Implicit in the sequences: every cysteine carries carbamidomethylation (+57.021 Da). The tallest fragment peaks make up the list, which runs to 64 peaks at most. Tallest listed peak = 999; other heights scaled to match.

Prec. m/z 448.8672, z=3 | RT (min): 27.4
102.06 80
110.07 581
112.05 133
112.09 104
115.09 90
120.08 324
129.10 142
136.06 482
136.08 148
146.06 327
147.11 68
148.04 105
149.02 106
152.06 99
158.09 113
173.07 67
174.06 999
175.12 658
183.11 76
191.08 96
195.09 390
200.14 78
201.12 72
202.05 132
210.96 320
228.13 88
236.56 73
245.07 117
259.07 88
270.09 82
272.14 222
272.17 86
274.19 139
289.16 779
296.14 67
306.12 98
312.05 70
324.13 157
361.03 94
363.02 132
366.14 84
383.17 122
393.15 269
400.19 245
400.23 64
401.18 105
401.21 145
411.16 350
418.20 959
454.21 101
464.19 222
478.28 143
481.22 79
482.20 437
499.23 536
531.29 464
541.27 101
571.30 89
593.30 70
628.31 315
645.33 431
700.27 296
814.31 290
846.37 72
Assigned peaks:
175.12  y1 +R
289.16  y2 +N
418.20  y3 +E
531.29  y4 +L
645.33  y5 +N
195.09  b2 +HG
324.13  b3 +E
411.16  b4 +S
482.20  b5 +A
700.27  b6 +W[Dioxidation]
814.31  b7 +N
158.09  y1-17
272.14  y2-17
400.19  y3-18
401.18  y3-17
628.31  y5-17
846.37  y6-17
306.12  b3-18
393.15  b4-18
464.19  b5-18
296.14  a3
383.17  a4
454.21  a5
200.14  NL-28 internal
228.13  NL internal
102.06  imm. E
110.07  imm. H
112.09  imm. R-17
Top hit: HGESAW[Dioxidation]NLENR
Estimated confidence: 0.90
Calculated mass: 1343.5854 Da
Error: -4.2 ppm
Backbone bonds with an ion: 9 of 10
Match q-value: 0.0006
Neutral mass: 1343.580 Da

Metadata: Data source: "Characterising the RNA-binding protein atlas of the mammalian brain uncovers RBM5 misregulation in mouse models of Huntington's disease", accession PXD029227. Sampled organism(s): Mus musculus. Recorded for this sample: material: brain hemisphere dissociated cells; genotype: wild type (R6/2 littermate); treatment: UV cross-linked (254 nm); extract: oligo(dT) pull-down of RNA-bound peptides; method: Q Exactive HF, C18 nanoLC, DDA. Digestion enzyme: trypsin. The fragments were produced by HCD.